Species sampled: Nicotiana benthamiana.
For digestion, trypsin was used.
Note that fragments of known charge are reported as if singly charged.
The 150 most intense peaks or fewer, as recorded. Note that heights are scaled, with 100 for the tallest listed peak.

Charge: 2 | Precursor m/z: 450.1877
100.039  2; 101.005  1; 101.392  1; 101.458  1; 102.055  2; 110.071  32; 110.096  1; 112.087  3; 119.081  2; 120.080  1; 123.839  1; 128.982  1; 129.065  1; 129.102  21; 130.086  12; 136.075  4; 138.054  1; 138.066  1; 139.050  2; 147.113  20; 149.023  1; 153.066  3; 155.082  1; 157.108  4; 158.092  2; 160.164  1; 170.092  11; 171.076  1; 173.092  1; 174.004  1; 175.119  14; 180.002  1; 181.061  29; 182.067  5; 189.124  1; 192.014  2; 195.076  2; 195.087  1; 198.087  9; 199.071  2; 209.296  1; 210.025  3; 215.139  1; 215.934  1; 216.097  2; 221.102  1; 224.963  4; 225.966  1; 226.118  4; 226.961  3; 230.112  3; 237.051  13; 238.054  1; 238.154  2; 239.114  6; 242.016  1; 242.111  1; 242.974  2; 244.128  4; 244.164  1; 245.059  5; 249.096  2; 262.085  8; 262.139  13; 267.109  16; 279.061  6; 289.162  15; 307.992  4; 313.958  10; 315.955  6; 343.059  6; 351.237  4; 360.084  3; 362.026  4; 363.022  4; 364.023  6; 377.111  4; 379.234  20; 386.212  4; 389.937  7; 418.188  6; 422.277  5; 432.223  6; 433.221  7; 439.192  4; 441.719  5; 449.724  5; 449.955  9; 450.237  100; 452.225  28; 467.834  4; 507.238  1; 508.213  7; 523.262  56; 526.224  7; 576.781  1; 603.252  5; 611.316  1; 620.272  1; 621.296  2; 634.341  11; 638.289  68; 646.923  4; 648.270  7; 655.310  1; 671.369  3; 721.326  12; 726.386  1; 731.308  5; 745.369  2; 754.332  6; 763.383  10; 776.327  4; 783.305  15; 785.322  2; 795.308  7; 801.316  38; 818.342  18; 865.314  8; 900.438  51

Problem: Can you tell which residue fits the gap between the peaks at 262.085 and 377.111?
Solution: The interval measures 115.026 and matches aspartate (D), residue mass 115.027.

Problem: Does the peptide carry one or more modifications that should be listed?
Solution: Yes. Modification entry: oxidation on M2.

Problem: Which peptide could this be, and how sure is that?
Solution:
1) NM[Oxidation]DAYNR (confidence 0.99)

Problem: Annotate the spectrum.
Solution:
m/z 175.119: y1
m/z 289.162: y2
m/z 452.225: y3
m/z 523.262: y4
m/z 638.289: y5
m/z 785.322: y6
m/z 262.085: b2
m/z 377.111: b3
m/z 157.108: y1-H2O
m/z 158.092: y1-NH3
m/z 721.326: y6-CH4SO
m/z 198.087: b2-CH4SO
m/z 245.059: b2-NH3
m/z 360.084: b3-NH3
m/z 418.188: p-CH4SO++
m/z 112.087: Imm-R-NH3
m/z 136.075: Imm-Y

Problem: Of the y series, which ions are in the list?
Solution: y1, y2, y3, y4, y5 and y6.